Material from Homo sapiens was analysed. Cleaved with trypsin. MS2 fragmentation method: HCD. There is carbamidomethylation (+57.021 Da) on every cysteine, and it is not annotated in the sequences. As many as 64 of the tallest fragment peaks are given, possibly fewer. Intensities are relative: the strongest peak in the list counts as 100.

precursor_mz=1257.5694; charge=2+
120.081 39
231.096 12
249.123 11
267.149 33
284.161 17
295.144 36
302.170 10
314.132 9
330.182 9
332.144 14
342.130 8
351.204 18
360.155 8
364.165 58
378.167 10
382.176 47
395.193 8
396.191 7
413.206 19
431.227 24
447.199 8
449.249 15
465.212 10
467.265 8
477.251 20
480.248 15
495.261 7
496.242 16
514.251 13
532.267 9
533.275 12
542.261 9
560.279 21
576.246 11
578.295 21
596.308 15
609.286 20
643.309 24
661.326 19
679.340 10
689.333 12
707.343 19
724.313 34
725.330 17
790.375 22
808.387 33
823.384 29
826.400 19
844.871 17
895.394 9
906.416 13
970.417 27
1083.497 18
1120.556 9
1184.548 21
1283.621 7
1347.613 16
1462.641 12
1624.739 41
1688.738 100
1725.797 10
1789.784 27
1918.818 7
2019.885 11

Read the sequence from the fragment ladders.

Precursor: m/z 1257.5694; charge: 2+; neutral mass: 2513.124 Da.

y series, C-terminal end first, starting from the mass of water plus a proton (19.018):
y 351.204: +332.186 = a gap, left open
y 480.248: +129.044 = E
y 609.286: +129.038 = E
y 724.313: +115.027 = D
y 823.384: +99.071 = V
y 970.417: +147.033 = M(+15.99)
y 1083.497: +113.080 = L/I
y 1184.548: +101.051 = T
y 1347.613: +163.065 = Y
y 1462.641: +115.028 = D
y 1688.738: +226.097 = a mass that would fit E + P
y 1789.784: +101.046 = T
y 1918.818: +129.034 = E
y 2019.885: +101.067 = T
Last y ion to whole peptide (MH+): 494.25 = a gap, left open

We read the b series from the N-terminus, starting from a proton (1.007):
b2 295.144: +294.137 = a mass that would fit F + F
b3 382.176: +87.032 = S
b4 495.261: +113.085 = L/I
b5 596.308: +101.047 = T
b7 826.400: +230.092 = a mass that would fit E + T, or M + V

What the steps support is {294.137}SLTET{226.097}DYTLM(ox)VDEE{332.186}; they leave the rest open. Read L as L or I.

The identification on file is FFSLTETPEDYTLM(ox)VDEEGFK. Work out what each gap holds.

Gap 294.137 -> FF (294.137)
Gap 226.097 -> PE (226.095)
Gap 332.186 -> GFK (332.185)
The peptide's calculated mass is 2513.120 Da.

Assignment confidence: very strong
Fragment assignments:
imm F	120.081
int. TE	231.096
a2	267.149
int. SLT-H2O	284.161
b2	295.144
int. SLT	302.170
int. TET-H2O	314.132
int. TET	332.144
int. PED	342.130
y3	351.204
b3-H2O	364.165
b3	382.176
a4	467.265
b4-H2O	477.251
y4	480.248
b4	495.261
b5-H2O	578.295
b5	596.308
y5	609.286
b6-H2O	707.343
y6	724.313
b7-H2O	808.387
y7	823.384
b7	826.400
y14^2+	844.871
y15^2+	895.394
y8-CH4SO	906.416
y8	970.417
y9	1083.497
y10-CH4SO	1120.556
y10	1184.548
y11-CH4SO	1283.621
y11	1347.613
y12	1462.641
y14-CH4SO	1624.739
y14	1688.738
y15	1789.784
y16	1918.818
y17	2019.885